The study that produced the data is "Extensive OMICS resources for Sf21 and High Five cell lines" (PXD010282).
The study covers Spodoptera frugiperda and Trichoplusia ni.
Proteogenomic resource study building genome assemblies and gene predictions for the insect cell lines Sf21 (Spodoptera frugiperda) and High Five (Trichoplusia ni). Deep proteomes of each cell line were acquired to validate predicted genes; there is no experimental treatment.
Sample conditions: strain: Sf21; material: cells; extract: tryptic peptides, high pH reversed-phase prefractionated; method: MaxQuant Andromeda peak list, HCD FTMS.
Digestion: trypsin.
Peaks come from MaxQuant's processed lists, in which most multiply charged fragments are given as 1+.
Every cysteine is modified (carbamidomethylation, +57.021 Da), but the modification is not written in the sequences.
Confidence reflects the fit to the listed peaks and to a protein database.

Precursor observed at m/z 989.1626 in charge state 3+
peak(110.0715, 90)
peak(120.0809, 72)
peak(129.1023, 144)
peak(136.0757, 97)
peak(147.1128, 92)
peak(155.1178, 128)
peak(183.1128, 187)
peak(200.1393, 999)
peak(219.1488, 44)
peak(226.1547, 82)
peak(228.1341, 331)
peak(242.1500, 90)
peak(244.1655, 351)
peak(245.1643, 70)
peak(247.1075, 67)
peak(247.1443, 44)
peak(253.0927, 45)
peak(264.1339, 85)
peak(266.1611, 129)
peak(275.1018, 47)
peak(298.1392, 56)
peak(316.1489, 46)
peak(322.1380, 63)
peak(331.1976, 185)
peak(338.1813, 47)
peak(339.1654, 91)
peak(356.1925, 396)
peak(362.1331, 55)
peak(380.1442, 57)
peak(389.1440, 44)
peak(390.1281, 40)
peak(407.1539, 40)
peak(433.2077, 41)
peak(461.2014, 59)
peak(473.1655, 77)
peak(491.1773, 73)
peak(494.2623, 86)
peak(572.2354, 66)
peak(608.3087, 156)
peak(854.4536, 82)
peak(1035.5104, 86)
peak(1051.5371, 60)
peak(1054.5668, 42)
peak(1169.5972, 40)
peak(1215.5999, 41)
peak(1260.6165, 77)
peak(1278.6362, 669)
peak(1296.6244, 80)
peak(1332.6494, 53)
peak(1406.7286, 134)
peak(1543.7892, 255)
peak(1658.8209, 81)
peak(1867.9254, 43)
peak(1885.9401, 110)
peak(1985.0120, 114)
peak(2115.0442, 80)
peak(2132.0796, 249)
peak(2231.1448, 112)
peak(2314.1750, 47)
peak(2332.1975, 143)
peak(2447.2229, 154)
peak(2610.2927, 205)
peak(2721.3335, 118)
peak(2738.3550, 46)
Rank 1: NLQYDTVFVNLDHKPEW(+31.99)LLNYSPK - 0.85; alternatively none of these - 0.15
Chemical formula: C137H201N33O41
Theoretical neutral mass: 2964.4658 Da
Precursor error: +0.1 ppm
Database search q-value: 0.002
Protein's organism: Spodoptera frugiperda
Neutral mass: 2964.466 Da
Matched peaks:
m/z 200.1393: a2+
m/z 1278.6362: y10+
m/z 356.1925: b3+
m/z 244.1655: y2+
m/z 228.1341: b2+
m/z 1543.7892: y12+
m/z 2132.0796: y17+
m/z 2610.2927: y21+
m/z 331.1976: y3+
m/z 608.3087: y5+
m/z 2447.2229: y20+
m/z 129.1023: y1-H2O+
m/z 2332.1975: y19+
m/z 1406.7286: y11+
m/z 266.1611: int(HK)
m/z 2721.3335: y22-NH3+
m/z 1985.0120: y16+
m/z 2231.1448: y18+
m/z 1885.9401: y15+
m/z 136.0757: immonium Y
m/z 147.1128: y1+
m/z 339.1654: b3-NH3+
m/z 110.0715: immonium H
m/z 242.1500: int(LQ)
m/z 1035.5104: y8-NH3+
m/z 494.2623: y4+
m/z 226.1547: y2-H2O+
m/z 1658.8209: y13+
m/z 2115.0442: y17-NH3+
m/z 1260.6165: y10-H2O+
m/z 120.0809: immonium F
m/z 461.2014: int(EW(+31.99)L)
m/z 380.1442: int(YDT)
m/z 298.1392: int(DTV-H2O)
m/z 362.1331: int(YDT-H2O)
m/z 2314.1750: y19-H2O+
m/z 338.1813: b3-H2O+
m/z 316.1489: int(DTV)
m/z 2738.3550: y22+
m/z 253.0927: int(DH)
m/z 247.1443: int(VF)
m/z 219.1488: int(VF-CO)
m/z 1867.9254: y15-H2O+
m/z 1215.5999: y20-NH3++
m/z 407.1539: int(QYD)